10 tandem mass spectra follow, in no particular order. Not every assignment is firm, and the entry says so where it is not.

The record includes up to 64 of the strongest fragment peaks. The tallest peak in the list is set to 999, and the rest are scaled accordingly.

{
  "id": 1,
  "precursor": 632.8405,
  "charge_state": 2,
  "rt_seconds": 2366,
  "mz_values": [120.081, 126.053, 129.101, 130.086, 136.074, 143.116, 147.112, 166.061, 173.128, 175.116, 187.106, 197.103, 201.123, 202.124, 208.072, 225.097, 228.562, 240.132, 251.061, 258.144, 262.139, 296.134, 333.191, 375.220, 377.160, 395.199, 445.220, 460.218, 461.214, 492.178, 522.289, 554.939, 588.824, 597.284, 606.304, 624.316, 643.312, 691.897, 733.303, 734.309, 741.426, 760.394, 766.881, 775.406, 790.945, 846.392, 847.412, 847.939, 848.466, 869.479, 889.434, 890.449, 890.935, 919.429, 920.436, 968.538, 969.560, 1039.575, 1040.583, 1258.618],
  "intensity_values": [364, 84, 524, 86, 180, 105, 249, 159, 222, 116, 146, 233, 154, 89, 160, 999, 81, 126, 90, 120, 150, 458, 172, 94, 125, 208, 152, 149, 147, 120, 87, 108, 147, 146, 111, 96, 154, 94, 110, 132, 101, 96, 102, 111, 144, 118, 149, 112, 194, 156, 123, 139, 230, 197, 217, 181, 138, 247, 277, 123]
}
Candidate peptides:
  SHAVFTVFVEK with an M+1 precursor (0.99)
Molecular formula: C60H90N14O16
Calculated mass: 1262.6659 Da
Matched intensity: 44%
Bonds covered: 8 of 10
Fragment matches: 120.081 imm. F, 129.101 y1-H2O, 130.086 y1-NH3, 147.112 y1, 197.103 a2, 225.097 b2, 258.144 y2-H2O, 296.134 b3, 375.220 y3, 395.199 b4, 522.289 y4, 588.824 y10++, 643.312 b6, 869.479 y7, 968.538 y8, 1039.575 y9, 1040.583 y9 M+1

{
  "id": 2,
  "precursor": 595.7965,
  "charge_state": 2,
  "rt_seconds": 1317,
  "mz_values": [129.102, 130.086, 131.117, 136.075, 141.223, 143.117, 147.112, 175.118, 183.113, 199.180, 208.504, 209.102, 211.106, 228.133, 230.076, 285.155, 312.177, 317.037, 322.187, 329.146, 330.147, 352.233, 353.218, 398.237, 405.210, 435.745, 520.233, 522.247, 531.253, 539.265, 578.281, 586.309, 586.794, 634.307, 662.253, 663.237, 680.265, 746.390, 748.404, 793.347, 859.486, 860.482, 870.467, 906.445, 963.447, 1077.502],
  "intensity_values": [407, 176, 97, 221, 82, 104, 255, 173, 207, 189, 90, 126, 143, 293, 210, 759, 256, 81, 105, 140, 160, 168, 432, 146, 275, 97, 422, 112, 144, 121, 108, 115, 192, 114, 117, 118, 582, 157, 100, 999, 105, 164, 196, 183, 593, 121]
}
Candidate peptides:
  INGIIC[Carbamidomethyl]N[Deamidated]GNSK (0.98)
Molecular formula: C48H83N15O18S
Calculated mass: 1189.5761 Da
Matched intensity: 57%
Bonds covered: 8 of 10
Fragment matches: 129.102 y1-H2O, 130.086 y1-NH3, 147.112 y1, 211.106 b2-NH3, 228.133 b2, 285.155 b3, 398.237 b4, 405.210 y4, 520.233 y5, 586.794 prec-H2O++, 662.253 y6-H2O, 663.237 y6-NH3, 680.265 y6, 793.347 y7, 906.445 y8, 963.447 y9, 1077.502 y10

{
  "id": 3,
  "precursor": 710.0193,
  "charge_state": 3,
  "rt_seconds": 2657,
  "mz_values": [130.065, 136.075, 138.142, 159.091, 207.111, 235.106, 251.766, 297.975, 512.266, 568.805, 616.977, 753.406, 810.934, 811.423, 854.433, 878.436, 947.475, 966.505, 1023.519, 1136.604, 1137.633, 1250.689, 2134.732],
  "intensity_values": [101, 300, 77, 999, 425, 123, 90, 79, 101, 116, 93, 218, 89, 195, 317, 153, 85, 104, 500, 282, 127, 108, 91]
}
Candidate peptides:
  AYWSN[Deamidated]GAQIIGPHDTEIVR (0.90)
Molecular formula: C95H142N26O30
Calculated mass: 2127.0385 Da
Matched intensity: 75%
Bonds covered: 6 of 18
Fragment matches: 136.075 imm. Y, 159.091 imm. W, 207.111 a2, 235.106 b2, 512.266 y9++, 568.805 y10++, 753.406 y14++, 854.433 y16++, 947.475 y17++, 966.505 y8, 1023.519 y9, 1136.604 y10

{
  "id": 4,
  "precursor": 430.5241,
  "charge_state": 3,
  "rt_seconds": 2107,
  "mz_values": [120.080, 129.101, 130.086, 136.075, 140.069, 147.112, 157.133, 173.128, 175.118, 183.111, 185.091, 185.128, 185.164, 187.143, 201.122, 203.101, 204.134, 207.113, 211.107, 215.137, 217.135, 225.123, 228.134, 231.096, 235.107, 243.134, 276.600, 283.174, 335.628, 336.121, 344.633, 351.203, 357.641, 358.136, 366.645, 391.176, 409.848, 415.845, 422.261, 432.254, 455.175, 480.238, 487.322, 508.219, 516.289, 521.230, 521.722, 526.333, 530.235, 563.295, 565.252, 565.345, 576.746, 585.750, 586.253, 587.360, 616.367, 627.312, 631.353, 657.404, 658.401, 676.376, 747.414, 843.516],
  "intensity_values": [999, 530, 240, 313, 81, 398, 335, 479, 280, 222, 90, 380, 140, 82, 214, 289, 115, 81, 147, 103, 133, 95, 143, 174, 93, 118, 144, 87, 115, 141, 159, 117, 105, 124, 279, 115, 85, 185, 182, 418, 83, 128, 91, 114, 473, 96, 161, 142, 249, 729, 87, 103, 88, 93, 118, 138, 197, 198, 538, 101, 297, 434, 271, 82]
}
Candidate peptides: unknown

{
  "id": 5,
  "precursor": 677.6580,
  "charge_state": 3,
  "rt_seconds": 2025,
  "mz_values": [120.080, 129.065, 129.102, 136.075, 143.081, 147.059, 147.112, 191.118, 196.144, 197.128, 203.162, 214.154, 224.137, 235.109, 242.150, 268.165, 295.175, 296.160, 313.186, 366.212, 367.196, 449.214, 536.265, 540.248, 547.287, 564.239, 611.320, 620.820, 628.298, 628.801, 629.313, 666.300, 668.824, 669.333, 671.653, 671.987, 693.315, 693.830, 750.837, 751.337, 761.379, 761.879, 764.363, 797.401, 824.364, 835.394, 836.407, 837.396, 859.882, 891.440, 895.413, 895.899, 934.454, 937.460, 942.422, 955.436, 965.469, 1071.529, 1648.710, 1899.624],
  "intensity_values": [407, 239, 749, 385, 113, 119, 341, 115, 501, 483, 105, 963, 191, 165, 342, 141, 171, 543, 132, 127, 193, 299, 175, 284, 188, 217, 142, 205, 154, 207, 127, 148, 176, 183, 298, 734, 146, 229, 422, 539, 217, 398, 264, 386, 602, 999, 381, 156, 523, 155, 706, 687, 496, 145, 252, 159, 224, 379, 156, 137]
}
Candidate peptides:
  QIAAFDENAHVASIDC[Propionamide]QK (0.75)
Fragment matches: 120.080 imm. F, 129.102 y1-H2O, 143.081 int. AA, 147.112 y1, 214.154 a2, 224.137 b2-H2O, 242.150 b2, 295.175 b3-H2O, 296.160 b3-NH3, 313.186 b3, 366.212 b4-H2O, 367.196 b4-NH3, 449.214 y3, 536.265 y9++, 540.248 b10-H2O++, 564.239 y4, 628.298 b6-H2O, 628.801 y11++, 668.824 b13-H2O++, 671.653 prec-H2O+++, 671.987 prec-NH3+++, 693.315 y12++, 750.837 y13++, 751.337 y13++ M+1, 764.363 y6, 824.364 y14++, 835.394 y7, 859.882 y15++, 895.413 y16++, 934.454 y8, 942.422 b9-H2O, 1071.529 y9

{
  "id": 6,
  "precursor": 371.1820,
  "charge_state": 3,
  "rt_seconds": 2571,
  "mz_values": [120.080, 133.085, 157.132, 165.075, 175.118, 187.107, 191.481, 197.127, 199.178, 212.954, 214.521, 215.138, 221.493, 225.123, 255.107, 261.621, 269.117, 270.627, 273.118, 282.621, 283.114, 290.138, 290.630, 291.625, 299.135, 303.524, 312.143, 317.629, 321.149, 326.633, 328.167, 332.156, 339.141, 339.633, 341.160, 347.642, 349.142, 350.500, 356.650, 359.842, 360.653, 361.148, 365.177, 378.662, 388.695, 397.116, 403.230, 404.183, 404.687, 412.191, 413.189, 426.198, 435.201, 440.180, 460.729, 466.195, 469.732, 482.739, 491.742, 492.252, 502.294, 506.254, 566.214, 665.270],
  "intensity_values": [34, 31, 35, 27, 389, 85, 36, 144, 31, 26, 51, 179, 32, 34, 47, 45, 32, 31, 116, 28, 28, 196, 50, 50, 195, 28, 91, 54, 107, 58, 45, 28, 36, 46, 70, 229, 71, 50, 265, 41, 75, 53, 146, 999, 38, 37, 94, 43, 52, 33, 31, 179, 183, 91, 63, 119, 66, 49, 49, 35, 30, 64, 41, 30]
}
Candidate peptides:
  ELIDTVLDR, carrying a calcium ion in place of two protons (+37.947 Da) at an undetermined site (0.90)
Fragment matches: 175.118 y1, 215.138 a2, 225.123 b2-H2O, 261.621 y4-H2O++, 270.627 y4++, 312.143 y5-H2O++, 321.149 y5++, 328.167 y8+++, 365.177 prec-H2O+++, 378.662 y6++, 426.198 y7-H2O++, 435.201 y7++, 482.739 y8-H2O++, 491.742 y8++

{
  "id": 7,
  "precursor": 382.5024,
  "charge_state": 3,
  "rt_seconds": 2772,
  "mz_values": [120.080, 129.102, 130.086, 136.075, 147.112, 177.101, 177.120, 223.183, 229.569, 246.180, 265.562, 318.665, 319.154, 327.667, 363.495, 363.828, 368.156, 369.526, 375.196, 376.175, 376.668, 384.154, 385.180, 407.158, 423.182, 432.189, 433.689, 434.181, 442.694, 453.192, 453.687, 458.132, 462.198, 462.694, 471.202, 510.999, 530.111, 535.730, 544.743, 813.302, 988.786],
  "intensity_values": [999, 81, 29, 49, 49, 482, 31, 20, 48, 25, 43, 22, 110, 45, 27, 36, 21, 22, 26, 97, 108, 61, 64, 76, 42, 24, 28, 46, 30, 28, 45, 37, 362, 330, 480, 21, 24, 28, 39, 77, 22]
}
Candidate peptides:
  GFGDDIAWVK with a calcium ion in place of two protons (+37.947 Da); the site is not settled (0.90)
Fragment matches: 120.080 imm. F, 129.102 y1-H2O, 130.086 y1-NH3, 147.112 y1, 177.101 a2, 246.180 y2, 363.495 y9+++, 376.175 y6-H2O++, 376.668 y6-NH3++, 385.180 y6++, 433.689 y7-H2O++, 434.181 y7-NH3++, 442.694 y7++, 462.198 y8-H2O++, 462.694 y8-NH3++, 471.202 y8++, 530.111 b5, 535.730 y9-H2O++, 544.743 y9++

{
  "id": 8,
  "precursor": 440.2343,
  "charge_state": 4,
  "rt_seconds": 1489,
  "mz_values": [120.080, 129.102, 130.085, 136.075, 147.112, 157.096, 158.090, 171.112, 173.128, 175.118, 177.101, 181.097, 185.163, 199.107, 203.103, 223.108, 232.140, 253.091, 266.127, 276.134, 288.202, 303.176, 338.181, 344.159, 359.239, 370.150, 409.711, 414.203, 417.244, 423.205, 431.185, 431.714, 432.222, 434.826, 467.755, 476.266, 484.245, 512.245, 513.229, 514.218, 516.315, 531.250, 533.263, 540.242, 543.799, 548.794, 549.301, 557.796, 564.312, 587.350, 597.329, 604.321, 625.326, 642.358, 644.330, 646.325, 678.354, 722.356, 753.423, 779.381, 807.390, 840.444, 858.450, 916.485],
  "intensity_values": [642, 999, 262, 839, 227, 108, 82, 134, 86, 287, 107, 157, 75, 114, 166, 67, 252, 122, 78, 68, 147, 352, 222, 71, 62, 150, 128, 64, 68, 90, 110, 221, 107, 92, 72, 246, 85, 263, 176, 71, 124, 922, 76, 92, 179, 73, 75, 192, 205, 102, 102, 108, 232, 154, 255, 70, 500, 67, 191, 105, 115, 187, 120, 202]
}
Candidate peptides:
  RPEELKPTYLDT[Dehydrated]TGR (0.40)
  RPEELKPTYLDTT[Dehydrated]GR (0.30)
  RPEELKPTYLD[Dehydrated]TTGR (0.20)
Fragment matches for the leading candidate: 136.075 imm. Y, 158.090 y1-NH3, 175.118 y1, 232.140 y2, 266.127 y5++, 467.755 b8-NH3++, 476.266 b8++, 512.245 b4, 514.218 y5-NH3, 531.250 y5, 548.794 b9-H2O++, 549.301 b9-H2O++ M+1, 557.796 b9++, 625.326 b5, 644.330 y6, 753.423 b6, 807.390 y7

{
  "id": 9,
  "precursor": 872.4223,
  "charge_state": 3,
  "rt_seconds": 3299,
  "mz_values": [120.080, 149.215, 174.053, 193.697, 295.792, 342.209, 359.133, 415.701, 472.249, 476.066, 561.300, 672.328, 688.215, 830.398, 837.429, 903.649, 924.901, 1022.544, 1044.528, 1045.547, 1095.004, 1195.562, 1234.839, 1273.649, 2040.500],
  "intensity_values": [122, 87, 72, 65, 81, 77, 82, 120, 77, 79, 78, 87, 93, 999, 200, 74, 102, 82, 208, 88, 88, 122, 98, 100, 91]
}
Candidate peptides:
  EPLPIGTEPM[Oxidation]N[Deamidated]FEVTLPGDSAVER (0.55)
  EPLPIGTEPM[Oxidation]NFEVTLPGDSAVER with an M+1 precursor (0.05)
Fragment matches for the leading candidate: 120.080 imm. F, 415.701 y8++, 472.249 y9++, 561.300 y5, 830.398 y8, 837.429 b8, 1044.528 y10

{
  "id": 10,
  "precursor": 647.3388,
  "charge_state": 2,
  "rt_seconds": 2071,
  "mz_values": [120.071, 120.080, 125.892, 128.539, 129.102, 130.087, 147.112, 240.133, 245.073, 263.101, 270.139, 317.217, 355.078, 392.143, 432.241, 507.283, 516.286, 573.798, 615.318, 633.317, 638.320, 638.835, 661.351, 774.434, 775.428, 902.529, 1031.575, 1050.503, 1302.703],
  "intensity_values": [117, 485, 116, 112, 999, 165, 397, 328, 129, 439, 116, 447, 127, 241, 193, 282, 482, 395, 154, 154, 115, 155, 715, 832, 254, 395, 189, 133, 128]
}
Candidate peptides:
  FDEKLTQDGLK (0.99)
Molecular formula: C57H92N14O20
Calculated mass: 1292.6612 Da
Matched intensity: 82%
Bonds covered: 8 of 10
Fragment matches: 120.080 imm. F, 129.102 y1-H2O, 130.087 y1-NH3, 147.112 y1, 263.101 b2, 317.217 y3, 392.143 b3, 432.241 y4, 507.283 y9-H2O++, 516.286 y9++, 573.798 y10++, 615.318 b5-H2O, 633.317 b5, 638.320 prec-H2O++, 638.835 prec-NH3++, 661.351 y6, 774.434 y7, 902.529 y8, 1031.575 y9

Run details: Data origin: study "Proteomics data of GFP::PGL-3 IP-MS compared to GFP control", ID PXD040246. The sample analysed here came from Caenorhabditis elegans. The sample: material: embryos; treatment: heat stress (26 °C); extract: GFP-Trap immunoprecipitation. For digestion, trypsin was used. Acquisition: HCD on Orbitrap Exploris 480.